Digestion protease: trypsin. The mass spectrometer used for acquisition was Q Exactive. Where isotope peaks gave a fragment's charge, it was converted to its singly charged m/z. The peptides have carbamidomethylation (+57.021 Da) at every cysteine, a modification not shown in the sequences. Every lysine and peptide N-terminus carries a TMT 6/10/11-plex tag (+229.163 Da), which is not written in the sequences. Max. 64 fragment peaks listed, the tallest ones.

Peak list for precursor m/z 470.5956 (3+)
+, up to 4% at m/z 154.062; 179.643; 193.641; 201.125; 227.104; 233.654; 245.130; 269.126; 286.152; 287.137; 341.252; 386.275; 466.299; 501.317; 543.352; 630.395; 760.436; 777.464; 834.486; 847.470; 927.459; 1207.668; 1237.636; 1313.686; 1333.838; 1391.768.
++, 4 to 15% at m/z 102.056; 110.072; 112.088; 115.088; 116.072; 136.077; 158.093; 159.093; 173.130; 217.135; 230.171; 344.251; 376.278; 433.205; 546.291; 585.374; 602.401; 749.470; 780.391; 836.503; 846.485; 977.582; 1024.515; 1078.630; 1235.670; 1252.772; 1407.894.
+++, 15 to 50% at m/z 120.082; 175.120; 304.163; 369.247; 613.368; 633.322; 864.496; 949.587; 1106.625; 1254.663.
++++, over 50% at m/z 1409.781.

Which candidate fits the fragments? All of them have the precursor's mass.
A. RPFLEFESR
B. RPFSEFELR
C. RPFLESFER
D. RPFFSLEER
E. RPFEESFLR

The answer is D. Matches (b and y ions) = 8 for A, 8 for B, 10 for C, 16 for D and 8 for E.

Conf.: confident, 99%
Peaks accounted for: imm(E) 102.056, imm(R-NH3) 112.088, imm(F) 120.082, y1-NH3 158.093, internal SL-CO 173.130, y1 175.120, b1²⁺ 193.641, internal SL 201.125, internal PF-CO 217.135, whole tag 230.171, b2-NH3²⁺ 233.654, internal PF 245.130, y2-H2O 286.152, y2-NH3 287.137, y2 304.163, b1 386.275, y3 433.205, b2-NH3 466.299, y4 546.291, a3 602.401, b3-NH3 613.368, b3 630.395, y5 633.322, a4 749.470, b4-NH3 760.436, b4 777.464, y6 780.391, a5 836.503, b5-H2O 846.485, b5-NH3 847.470, b5 864.496, y7 927.459, a6 949.587, b6 977.582, y8 1024.515, a7 1078.630, b7 1106.625, a8 1207.668, b8 1235.670, precursor 1409.781